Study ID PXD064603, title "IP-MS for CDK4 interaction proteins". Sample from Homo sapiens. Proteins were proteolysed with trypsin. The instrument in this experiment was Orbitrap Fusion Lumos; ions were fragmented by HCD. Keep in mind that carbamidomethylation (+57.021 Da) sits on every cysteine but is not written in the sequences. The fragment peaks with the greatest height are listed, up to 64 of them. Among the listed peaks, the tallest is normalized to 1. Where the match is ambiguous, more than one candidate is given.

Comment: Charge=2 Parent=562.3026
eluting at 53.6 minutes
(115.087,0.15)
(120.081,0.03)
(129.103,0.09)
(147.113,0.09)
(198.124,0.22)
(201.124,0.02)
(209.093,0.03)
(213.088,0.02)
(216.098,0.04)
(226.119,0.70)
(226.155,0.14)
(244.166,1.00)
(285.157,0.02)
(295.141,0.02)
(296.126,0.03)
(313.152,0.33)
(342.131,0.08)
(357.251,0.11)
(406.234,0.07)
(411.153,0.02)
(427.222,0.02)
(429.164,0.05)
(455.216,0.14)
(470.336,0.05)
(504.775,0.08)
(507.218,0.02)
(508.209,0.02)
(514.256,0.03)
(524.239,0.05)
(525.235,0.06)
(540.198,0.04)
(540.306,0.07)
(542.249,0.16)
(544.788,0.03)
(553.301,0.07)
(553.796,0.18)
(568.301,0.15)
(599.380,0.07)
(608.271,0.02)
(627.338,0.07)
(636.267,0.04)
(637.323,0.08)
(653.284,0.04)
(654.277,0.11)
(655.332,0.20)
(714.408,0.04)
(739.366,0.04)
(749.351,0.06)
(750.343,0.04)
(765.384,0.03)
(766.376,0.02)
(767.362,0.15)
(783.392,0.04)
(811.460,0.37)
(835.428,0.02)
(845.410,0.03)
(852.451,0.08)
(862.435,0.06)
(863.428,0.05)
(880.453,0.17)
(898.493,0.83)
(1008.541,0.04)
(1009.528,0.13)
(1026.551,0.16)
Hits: {"PQSPDELLPK": "99%"}
Molecular formula: C50H82N12O17 | Precursor error: -1.3 ppm | Bonds covered: 9 of 9 | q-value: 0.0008 | Source protein: Mitochondrial import receptor subunit TOM22 homolog (TOMM22, Q9NS69) | Observed mass: 1122.591 Da | Termini: one end was not made by the enzyme
Fragment annotation:
244.166: y2
898.493: y8
226.119: b2
811.460: y7
313.152: b3
198.124: a2
553.796: p-17^2+
880.453: b8
1026.551: y9
767.362: b7
568.301: int(PDELL)
226.155: y2-18
455.216: int(PDEL)
1009.528: y9-17
357.251: y3
654.277: b6
147.113: y1
129.103: y1-18
504.775: y9-18^2+
852.451: a8
342.131: int(PDE)
406.234: y7^2+
599.380: y5
553.301: p-18^2+
862.435: b8-18
525.235: b5
749.351: b7-18
470.336: y4
429.164: int(SPDE)
216.098: int(QS)
739.366: a7
636.267: b6-18
1008.541: y9-18
714.408: y6
296.126: b3-17
209.093: b2-17
213.088: int(PD)
295.141: b3-18
507.218: b5-18
285.157: a3
508.209: b5-17